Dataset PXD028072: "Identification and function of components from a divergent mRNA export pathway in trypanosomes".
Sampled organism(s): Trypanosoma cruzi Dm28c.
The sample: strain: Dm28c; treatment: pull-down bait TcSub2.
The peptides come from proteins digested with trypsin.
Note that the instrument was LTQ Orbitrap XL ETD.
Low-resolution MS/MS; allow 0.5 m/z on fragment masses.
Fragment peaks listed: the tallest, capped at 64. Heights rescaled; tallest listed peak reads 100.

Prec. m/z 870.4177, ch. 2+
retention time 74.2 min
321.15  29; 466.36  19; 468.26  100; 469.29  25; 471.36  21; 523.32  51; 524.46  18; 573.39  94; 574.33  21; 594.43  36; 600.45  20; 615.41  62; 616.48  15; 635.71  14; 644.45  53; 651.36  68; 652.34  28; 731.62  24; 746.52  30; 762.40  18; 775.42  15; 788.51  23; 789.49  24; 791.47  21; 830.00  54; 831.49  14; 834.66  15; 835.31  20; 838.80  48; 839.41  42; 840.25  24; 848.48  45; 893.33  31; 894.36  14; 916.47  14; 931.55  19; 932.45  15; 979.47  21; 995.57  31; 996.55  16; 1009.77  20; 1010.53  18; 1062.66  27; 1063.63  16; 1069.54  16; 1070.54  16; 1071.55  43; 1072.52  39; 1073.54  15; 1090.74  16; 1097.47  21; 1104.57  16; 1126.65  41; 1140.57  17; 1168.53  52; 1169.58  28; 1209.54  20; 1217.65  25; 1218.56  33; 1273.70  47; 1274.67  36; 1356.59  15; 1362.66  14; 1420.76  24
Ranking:
- (+27.99)-LTDLEMGSTLGAGSFGR [0.85]
Modifications: formylation on the N-terminus
Explained intensity: 22%
Bond coverage: 8 of 16
Measured neutral mass: 1738.821 Da
Residues the ladder does not order: L1-L4, S8-L10, S14-R17
Ions assigned:
321.15  29 [unassigned]; 466.36  19 [y4]; 468.26  100 [unassigned]; 469.29  25 [unassigned]; 471.36  21 [b4]; 523.32  51 [y5]; 524.46  18 [y5 M+1]; 573.39  94 [unassigned]; 574.33  21 [unassigned]; 594.43  36 [y6]; 600.45  20 [b5]; 615.41  62 [unassigned]; 616.48  15 [unassigned]; 635.71  14 [unassigned]; 644.45  53 [unassigned]; 651.36  68 [y7]; 652.34  28 [y7 M+1]; 731.62  24 [b6]; 746.52  30 [unassigned]; 762.40  18 [unassigned]; 775.42  15 [unassigned]; 788.51  23 [b7]; 789.49  24 [unassigned]; 791.47  21 [unassigned]; 830.00  54 [unassigned]; 831.49  14 [unassigned]; 834.66  15 [unassigned]; 835.31  20 [unassigned]; 838.80  48 [unassigned]; 839.41  42 [unassigned]; 840.25  24 [unassigned]; 848.48  45 [unassigned]; 893.33  31 [unassigned]; 894.36  14 [unassigned]; 916.47  14 [unassigned]; 931.55  19 [unassigned]; 932.45  15 [unassigned]; 979.47  21 [unassigned]; 995.57  31 [unassigned]; 996.55  16 [unassigned]; 1009.77  20 [y11]; 1010.53  18 [unassigned]; 1062.66  27 [unassigned]; 1063.63  16 [unassigned]; 1069.54  16 [unassigned]; 1070.54  16 [unassigned]; 1071.55  43 [b10-H2O]; 1072.52  39 [unassigned]; 1073.54  15 [unassigned]; 1090.74  16 [unassigned]; 1097.47  21 [unassigned]; 1104.57  16 [unassigned]; 1126.65  41 [unassigned]; 1140.57  17 [y12]; 1168.53  52 [unassigned]; 1169.58  28 [unassigned]; 1209.54  20 [unassigned]; 1217.65  25 [b12]; 1218.56  33 [unassigned]; 1273.70  47 [unassigned]; 1274.67  36 [unassigned]; 1356.59  15 [unassigned]; 1362.66  14 [unassigned]; 1420.76  24 [unassigned]